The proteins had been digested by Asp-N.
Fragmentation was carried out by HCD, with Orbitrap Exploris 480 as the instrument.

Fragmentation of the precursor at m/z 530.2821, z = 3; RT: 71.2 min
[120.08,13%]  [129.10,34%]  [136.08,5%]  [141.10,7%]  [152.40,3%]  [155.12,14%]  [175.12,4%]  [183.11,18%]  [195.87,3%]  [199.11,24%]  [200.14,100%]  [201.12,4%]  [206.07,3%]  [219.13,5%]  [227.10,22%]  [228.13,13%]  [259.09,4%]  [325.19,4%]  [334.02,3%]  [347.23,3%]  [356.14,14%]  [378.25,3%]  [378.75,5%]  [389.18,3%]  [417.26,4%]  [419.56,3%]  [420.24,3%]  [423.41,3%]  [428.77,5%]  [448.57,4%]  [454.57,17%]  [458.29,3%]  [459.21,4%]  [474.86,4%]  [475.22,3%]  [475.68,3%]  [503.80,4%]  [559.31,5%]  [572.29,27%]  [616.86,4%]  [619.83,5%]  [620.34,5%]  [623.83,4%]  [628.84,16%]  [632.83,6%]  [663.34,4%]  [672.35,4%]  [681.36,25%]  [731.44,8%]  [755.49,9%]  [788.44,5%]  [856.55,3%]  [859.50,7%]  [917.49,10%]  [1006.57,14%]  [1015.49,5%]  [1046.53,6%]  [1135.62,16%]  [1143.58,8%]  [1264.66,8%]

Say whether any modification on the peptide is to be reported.
No.

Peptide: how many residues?
13 residues in total.

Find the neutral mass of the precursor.
With 1.00728 as the proton mass, (m/z − 1.00728) × 3 = 1587.824 Da.

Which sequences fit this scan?
  NLPEEFQERVKIS - 99%

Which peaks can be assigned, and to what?
120.08 is F immonium | 199.11 is int. PE-CO | 200.14 is a2 | 201.12 is y2-H2O | 219.13 is y2 | 227.10 is int. PE | 228.13 is b2 | 259.09 is int. EE | 325.19 is b3 | 347.23 is y3 | 356.14 is int. PEE | 454.57 is y11+++ | 503.80 is y8++ | 559.31 is y9-H2O++ | 623.83 is y10-H2O++ | 632.83 is y10++ | 672.35 is y11-H2O++ | 681.36 is y11++ | 731.44 is y6 | 859.50 is y7 | 1006.57 is y8 | 1135.62 is y9 | 1264.66 is y10